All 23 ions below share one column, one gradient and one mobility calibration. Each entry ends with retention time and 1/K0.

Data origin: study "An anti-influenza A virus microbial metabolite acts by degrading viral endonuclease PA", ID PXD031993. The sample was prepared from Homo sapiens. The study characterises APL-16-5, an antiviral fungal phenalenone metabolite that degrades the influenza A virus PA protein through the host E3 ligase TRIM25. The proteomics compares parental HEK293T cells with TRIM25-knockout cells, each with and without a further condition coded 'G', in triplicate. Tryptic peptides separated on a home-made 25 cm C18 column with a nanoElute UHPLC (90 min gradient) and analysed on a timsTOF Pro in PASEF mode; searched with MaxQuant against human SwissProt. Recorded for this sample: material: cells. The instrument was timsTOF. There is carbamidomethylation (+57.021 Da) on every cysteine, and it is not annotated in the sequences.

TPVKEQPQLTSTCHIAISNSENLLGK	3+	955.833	44.0	1.039
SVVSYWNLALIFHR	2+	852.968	82.2	1.139
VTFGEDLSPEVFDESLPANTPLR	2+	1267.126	79.4	1.326
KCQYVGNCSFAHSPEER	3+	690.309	14.8	0.955
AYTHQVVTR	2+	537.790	7.4	0.895
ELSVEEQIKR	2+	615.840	21.1	0.960
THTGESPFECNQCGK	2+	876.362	11.3	1.062
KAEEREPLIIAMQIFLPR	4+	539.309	83.1	0.839
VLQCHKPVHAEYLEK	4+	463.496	10.5	0.812
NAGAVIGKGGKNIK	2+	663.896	8.8	1.014
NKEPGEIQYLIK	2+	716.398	37.1	1.004
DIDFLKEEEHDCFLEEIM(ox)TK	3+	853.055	68.1	0.994
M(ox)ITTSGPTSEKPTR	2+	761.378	8.2	1.018
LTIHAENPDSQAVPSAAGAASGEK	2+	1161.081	28.9	1.313
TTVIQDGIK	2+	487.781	21.6	0.823
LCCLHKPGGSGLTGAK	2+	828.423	11.9	1.108
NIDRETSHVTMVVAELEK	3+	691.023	46.4	0.906
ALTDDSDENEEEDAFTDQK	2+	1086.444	31.0	1.169
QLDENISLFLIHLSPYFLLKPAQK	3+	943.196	89.5	1.162
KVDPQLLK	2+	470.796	16.6	0.818
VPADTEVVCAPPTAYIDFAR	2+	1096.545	68.7	1.234
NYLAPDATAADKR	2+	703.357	16.4	1.032
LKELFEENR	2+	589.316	23.2	0.918